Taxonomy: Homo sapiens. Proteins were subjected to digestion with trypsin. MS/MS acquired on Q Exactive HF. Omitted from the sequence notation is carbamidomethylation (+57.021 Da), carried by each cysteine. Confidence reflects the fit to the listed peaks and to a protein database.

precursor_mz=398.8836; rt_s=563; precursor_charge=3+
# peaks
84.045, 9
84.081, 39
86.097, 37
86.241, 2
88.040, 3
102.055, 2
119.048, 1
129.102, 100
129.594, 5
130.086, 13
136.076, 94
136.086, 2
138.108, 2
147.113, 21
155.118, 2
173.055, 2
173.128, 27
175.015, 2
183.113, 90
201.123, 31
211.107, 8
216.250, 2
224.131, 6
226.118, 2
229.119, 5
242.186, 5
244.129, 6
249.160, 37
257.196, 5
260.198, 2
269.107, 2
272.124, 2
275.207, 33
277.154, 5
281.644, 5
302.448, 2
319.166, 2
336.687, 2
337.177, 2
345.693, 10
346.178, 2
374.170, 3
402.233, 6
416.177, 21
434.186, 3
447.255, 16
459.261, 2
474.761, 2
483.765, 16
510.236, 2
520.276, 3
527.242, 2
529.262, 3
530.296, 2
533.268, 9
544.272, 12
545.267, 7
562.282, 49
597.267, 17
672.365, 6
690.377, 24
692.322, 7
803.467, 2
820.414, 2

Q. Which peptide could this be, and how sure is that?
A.
#1 EVYIKN(deam)GDKK 99%

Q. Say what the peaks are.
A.
m/z 129.102: y1-H2O
m/z 136.076: Imm-Y
m/z 562.282: y5
m/z 84.081: Imm-K-NH3
m/z 86.097: Imm-L/I
m/z 249.160: YI-CO internal
m/z 275.207: y2
m/z 201.123: a2
m/z 690.377: y6
m/z 147.113: y1
m/z 416.177: KN(deam)GD internal
m/z 447.255: y4
m/z 483.765: y8^2
m/z 130.086: y1-NH3
m/z 544.272: y5-H2O
m/z 345.693: y6^2
m/z 84.045: Imm-E-H2O
m/z 211.107: b2-H2O
m/z 402.233: y7^2
m/z 224.131: y4^2
m/z 672.365: y6-H2O
m/z 244.129: KN(deam) internal
m/z 242.186: IK internal
m/z 129.594: y2-NH3^2
m/z 277.154: YI internal
m/z 281.644: y5^2
m/z 229.119: b2
m/z 257.196: y2-H2O
m/z 374.170: b3-H2O
m/z 520.276: YIKN(deam) internal
m/z 88.040: Imm-D
m/z 337.177: y6-NH3^2
m/z 102.055: a1
m/z 138.108: y2^2
m/z 336.687: y6-H2O^2
m/z 474.761: y8-H2O^2
m/z 173.055: N(deam)G internal
m/z 803.467: y7

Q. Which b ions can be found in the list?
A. b2.

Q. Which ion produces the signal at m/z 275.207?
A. At m/z 275.207: y2, corresponding to the last 2 residues (KK), charge 1+.

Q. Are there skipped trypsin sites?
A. Missed after K5 and K9; count 2.